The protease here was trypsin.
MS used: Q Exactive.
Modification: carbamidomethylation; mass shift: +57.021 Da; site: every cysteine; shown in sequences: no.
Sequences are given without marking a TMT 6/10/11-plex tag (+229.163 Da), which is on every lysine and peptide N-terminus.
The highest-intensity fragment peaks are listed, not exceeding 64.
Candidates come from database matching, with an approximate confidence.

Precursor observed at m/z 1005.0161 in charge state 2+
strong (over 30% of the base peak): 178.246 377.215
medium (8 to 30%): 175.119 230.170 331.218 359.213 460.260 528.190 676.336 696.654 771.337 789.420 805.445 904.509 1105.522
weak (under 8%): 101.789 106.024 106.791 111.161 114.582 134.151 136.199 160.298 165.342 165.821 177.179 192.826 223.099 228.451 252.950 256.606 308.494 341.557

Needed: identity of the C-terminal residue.
It is arginine (R).

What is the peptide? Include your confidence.
1. ETSELGGSDVSILDTTR (prob. 99%)

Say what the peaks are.
175.12 = y1; 230.17 = tag ion; 331.22 = a1; 359.21 = b1; 377.22 = y3; 460.26 = b2; 676.34 = b4; 789.42 = b5; 805.45 = y7; 904.51 = y8; 1105.52 = b9

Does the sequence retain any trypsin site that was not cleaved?
Missed sites: 0.

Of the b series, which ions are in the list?
b1, b2, b4, b5 and b9.

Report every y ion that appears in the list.
y1, y3, y7 and y8.

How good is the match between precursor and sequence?
The mass error is +0.7 ppm, as the calculated m/z is 1005.0154.